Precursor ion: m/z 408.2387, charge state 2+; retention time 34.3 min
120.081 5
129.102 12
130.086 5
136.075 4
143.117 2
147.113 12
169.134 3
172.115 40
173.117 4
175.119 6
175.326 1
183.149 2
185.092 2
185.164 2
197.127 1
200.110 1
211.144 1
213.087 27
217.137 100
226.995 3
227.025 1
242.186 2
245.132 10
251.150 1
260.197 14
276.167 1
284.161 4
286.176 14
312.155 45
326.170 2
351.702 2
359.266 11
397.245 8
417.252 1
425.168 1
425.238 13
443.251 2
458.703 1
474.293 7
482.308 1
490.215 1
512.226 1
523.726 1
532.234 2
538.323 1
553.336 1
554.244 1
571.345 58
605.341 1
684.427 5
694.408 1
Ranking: {"MLPDVLK": 0.99}
PTMs: none
Calculated mass: 814.4623 Da
Precursor error: +0.7 ppm
Cleavages seen: 6 of 6
Source protein: Caspase activity and apoptosis inhibitor 1 (CAAP1, Q9H8G2)
Taxon: Homo sapiens
Neutral mass: 814.463 Da
Order taken from the database: none
Peak annotations: {"147.113": "y1", "260.197": "y2", "359.266": "y3", "474.293": "y4", "571.345": "y5", "286.176": "y5++", "684.427": "y6", "245.132": "b2", "129.102": "y1-H2O", "130.086": "y1-NH3", "242.186": "y2-H2O", "553.336": "y5-H2O", "217.137": "a2", "183.149": "internal-LP-CO", "185.092": "internal-PD-CO", "211.144": "internal-LP", "213.087": "internal-PD", "312.155": "internal-PDV", "326.170": "internal-LPD", "425.238": "internal-LPDV"}

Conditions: Sample: Homo sapiens. The digesting enzyme was trypsin. For these measurements the instrument was Orbitrap Exploris 480 and fragmentation was done by HCD.